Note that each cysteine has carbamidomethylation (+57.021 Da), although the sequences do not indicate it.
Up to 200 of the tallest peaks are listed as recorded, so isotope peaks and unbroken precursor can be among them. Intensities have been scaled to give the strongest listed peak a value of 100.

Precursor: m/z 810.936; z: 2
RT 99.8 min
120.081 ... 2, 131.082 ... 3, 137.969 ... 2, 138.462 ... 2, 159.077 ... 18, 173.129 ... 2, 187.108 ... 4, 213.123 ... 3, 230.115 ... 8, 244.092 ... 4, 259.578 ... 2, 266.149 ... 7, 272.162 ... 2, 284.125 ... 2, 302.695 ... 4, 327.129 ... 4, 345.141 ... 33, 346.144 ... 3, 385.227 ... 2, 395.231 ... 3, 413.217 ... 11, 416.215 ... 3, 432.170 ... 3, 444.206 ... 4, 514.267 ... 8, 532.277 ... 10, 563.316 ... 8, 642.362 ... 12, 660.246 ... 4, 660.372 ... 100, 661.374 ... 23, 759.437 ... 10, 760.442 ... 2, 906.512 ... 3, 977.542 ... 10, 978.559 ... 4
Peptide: TGADVSIAFVPPAFTK, 0.99
Matched intensity: 87%
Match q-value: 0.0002
Source protein: Succinate--CoA ligase [ADP-forming] subunit alpha (sucD, A0A2T7W1D0)
Residues: 73-88
Measured neutral mass: 1619.857 Da
Stretches of unproven order: T1-G2, S6-I7, P12-A13, F14-K16
Explained peaks: 660.372 -> y6, 345.141 -> b4, 661.374 -> y6 isotope, 159.077 -> b2, 642.362 -> y6-H2O, 413.217 -> internal PPAF, 977.542 -> y9, 759.437 -> y7, 230.115 -> b3, 563.316 -> y5, 514.267 -> internal PPAFT, 266.149 -> internal PPA, 244.092 -> internal GAD, 444.206 -> b5, 187.108 -> internal VS, 327.129 -> b4-H2O, 906.512 -> y8, 131.082 -> a2, 416.215 -> a5, 395.231 -> y3, 346.144 -> b4 isotope, 272.162 -> internal SIA, 760.442 -> y7 isotope, 120.081 -> immonium F

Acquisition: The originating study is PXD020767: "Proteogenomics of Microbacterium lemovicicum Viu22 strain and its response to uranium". The sample derives from Microbacterium sp. LEw-1055. Experimental condition: strain: Viu22. Cleaved with trypsin. MS/MS acquired on Q Exactive HF.